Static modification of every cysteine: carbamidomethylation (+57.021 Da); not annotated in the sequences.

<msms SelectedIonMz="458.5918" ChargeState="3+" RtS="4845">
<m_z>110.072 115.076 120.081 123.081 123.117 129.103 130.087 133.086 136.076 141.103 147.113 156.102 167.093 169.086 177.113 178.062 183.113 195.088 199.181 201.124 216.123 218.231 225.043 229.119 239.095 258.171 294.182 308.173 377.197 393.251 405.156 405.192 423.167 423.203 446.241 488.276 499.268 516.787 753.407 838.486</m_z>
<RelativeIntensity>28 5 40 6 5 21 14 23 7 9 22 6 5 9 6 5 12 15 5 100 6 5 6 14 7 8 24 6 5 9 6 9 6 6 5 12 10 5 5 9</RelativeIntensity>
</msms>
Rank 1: DLIGHGAFAVVFK [almost certain]
Modifications: none; Molecular formula: C66H100N16O16; Monoisotopic mass: 1372.7503 Da; Precursor mass error: +2.4 ppm; Matched intensity: 64%; Backbone bonds with an ion: 7 of 12; Taxon: Homo sapiens
Ion assignments:
| m/z | ion |
|---|---|
| 110.07 | imm(H) |
| 120.08 | imm(F) |
| 129.10 | y1-18 |
| 130.09 | y1-17 |
| 147.11 | y1 |
| 167.09 | internal GH-28 |
| 195.09 | internal GH |
| 201.12 | a2 |
| 229.12 | b2 |
| 294.18 | y2 |
| 308.17 | internal IGH |
| 393.25 | y3 |
| 488.28 | y9(2+) |
| 516.79 | y10(2+) |
| 838.49 | y8 |

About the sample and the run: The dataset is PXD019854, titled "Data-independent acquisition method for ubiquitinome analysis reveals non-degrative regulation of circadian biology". The sample originates from Homo sapiens. Conditions of this sample: strain: U2OS; material: cells; treatment: MG132 (proteasome inhibitor); dose: 10 µM; time: 4 h; medium: DMEM with 10% fetal bovine serum; extract: diGly (K-ε-GG) antibody enrichment; fraction: pool P1. Proteolytic enzyme: trypsin. Tandem mass spectra were obtained on Q Exactive by means of HCD fragmentation.